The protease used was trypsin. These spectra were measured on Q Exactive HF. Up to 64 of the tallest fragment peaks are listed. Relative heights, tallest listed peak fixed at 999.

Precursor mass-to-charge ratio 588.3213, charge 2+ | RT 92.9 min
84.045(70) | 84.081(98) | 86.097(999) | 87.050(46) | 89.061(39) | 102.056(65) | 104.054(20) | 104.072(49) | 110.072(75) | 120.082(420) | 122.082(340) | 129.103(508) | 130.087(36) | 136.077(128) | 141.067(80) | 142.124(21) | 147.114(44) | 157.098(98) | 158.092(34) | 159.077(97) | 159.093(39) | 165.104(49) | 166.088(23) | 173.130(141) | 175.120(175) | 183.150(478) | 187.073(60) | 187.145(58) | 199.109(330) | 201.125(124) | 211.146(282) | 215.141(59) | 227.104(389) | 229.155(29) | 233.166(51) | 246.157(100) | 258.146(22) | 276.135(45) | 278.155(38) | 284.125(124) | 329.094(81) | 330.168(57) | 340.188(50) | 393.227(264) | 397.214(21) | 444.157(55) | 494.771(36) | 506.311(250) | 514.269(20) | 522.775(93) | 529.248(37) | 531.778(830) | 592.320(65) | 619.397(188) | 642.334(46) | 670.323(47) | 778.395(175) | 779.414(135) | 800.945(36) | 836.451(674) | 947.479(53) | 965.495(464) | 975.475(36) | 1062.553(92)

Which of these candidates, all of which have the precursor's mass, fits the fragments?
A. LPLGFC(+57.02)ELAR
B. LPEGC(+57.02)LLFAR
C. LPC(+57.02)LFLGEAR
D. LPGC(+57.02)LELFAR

Final answer: B, LPEGC(+57.02)LLFAR.

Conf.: near certain
Interpreted peaks: 84.045 [Imm-E-H2O], 86.097 [Imm-L/I], 102.056 [Imm-E], 120.082 [Imm-F], 158.092 [y1-NH3], 159.077 [internal EG-CO], 175.120 [y1], 183.150 [a2], 187.073 [internal EG], 199.109 [internal PE-CO], 211.146 [b2], 227.104 [internal PE], 246.157 [y2], 284.125 [internal PEG], 340.188 [b3], 393.227 [y3], 397.214 [b4], 444.157 [internal PEGC(+57.02)], 506.311 [y4], 522.775 [y9-H2O^2+], 531.778 [y9^2+], 619.397 [y5], 642.334 [a6], 670.323 [b6], 836.451 [y7], 947.479 [y8-H2O], 965.495 [y8], 1062.553 [y9]